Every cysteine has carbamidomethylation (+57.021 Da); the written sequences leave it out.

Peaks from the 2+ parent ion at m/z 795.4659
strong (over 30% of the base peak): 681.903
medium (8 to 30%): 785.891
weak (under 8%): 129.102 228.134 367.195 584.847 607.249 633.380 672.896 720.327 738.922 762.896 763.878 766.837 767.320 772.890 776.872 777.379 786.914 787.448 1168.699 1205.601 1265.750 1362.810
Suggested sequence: LNPPPEALAAKLEVK 0.90
Modified residues: none
Precursor mass error: -1.0 ppm
Backbone bonds with an ion: 4 of 14
Observed mass: 1588.917 Da
Order not shown by the fragments: P5-K15
Interpreted peaks: 129.102 -> y1-H2O, 228.134 -> b2, 584.847 -> y11 2+, 633.380 -> y12 2+, 672.896 -> y13-H2O 2+, 681.903 -> y13 2+, 738.922 -> y14 2+, 1168.699 -> y11, 1265.750 -> y12, 1362.810 -> y13

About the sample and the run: Recorded for this sample: run type: standard. Fragmented by HCD. The sample consists of synthetic peptides.